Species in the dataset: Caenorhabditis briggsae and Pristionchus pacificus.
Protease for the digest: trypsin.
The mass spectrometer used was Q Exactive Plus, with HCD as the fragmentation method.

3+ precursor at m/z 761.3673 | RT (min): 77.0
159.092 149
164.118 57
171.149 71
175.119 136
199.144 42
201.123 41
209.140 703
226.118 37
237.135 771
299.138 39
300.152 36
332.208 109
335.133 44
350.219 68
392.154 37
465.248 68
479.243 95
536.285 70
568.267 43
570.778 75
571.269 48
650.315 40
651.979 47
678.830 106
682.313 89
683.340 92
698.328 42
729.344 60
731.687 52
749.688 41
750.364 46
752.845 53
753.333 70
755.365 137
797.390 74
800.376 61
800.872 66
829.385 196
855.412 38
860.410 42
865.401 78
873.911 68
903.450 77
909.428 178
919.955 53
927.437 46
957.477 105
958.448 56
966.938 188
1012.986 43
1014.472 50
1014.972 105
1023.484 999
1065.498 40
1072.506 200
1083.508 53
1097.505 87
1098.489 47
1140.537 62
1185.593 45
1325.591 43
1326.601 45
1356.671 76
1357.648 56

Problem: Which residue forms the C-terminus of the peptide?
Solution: The residue is arginine (R).

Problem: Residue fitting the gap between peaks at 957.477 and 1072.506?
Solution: The spacing comes out at 115.029. That corresponds to aspartate (D), residue mass 115.027.

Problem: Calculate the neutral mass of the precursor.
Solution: 2281.080 Da, which is the difference m/z − 1.00728 multiplied by 3.

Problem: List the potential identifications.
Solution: HVLDAFNEGNIDKFNTYER
Confidence: secure, 99%
Other contenders: nothing close

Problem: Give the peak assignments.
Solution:
ion	m/z
y1	175.119
y4	568.267
y5	682.313
y6	829.385
y7	957.477
y7(2+)	479.243
y8	1072.506
y9	1185.593
y10(2+)	650.315
y11	1356.671
y11(2+)	678.830
y13(2+)	800.376
y14(2+)	873.911
y15(2+)	909.428
y16(2+)	966.938
y17(2+)	1023.484
b2	237.135
b3	350.219
b4	465.248
b5	536.285
b6	683.340
b7	797.390
b10	1097.505
b12	1325.591
y14-17(2+)	865.401
y17-18(2+)	1014.472
y17-17(2+)	1014.972
b3-18	332.208
a2	209.140
precursor-18(3+)	755.365
y13(2+) isotope	800.872
b12 isotope	1326.601

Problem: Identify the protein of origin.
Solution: 26S proteasome non-ATPase regulatory subunit 13 (WBGene00112274, A0A2A6B9J5, Pristionchus pacificus), residues 249 to 267.

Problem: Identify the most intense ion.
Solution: The ion y17(2+) gives the peak at m/z 1023.484; it corresponds to the last 17 residues (LDAFNEGNIDKFNTYER), charge 2+.

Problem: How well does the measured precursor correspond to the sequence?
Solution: The theoretical m/z is 761.3661, which gives an error of +1.6 ppm.